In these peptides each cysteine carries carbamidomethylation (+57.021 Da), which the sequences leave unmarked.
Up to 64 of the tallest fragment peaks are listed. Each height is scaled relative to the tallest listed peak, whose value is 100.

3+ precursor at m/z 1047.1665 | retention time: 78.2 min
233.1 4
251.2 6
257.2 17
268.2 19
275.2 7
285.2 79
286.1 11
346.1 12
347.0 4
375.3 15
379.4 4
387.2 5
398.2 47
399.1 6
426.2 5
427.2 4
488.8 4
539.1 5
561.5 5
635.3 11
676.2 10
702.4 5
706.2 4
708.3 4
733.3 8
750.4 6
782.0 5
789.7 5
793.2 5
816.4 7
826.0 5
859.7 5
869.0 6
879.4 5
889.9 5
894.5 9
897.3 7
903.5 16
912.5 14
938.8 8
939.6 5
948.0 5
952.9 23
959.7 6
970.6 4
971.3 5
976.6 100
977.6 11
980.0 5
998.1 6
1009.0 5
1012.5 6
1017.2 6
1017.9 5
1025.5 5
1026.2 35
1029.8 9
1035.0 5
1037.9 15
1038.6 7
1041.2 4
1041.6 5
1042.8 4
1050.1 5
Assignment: FHIYN[+0.9840]GTRPCESVSSSVQLPEDELFAR
Posterior probability: 0.90
Next best: -
Mods: deamidation on N5
Calculated mass: 3138.4717 Da
Error: +1.9 ppm
Source protein: Ubiquitin carboxyl-terminal hydrolase 9X (Usp9x, P70398)
Taxon: Mus musculus
Neutral mass: 3138.478 Da
Order not shown by the fragments: F1-H2, Y4-N5, T7-V13, V17-Q18, E23-R27
Peaks accounted for: 257.2 = a2, 285.2 = b2, 375.3 = y3-H2O, 398.2 = b3, 399.1 = b3 isotope, 635.3 = y5, 676.2 = b5, 702.4 = y12++, 733.3 = b6, 750.4 = y6, 782.0 = b13++, 869.0 = b15++, 879.4 = y7, 903.5 = b16-H2O++, 912.5 = b16++, 976.6 = y8, 977.6 = y8 isotope, 1026.2 = b18++

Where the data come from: The sample analysed here came from Mus musculus. Sample details: material: oncogene-expressing (E1A, HRas G12V) mouse embryonic fibroblasts; genotype: Rnf144b knockdown (shRNA); medium: DMEM with 10% FBS. Proteins were digested with trypsin. MS2 spectra: HCD, acquired on Orbitrap Eclipse. Fragments were measured at unit resolution, so match them within 0.5 m/z.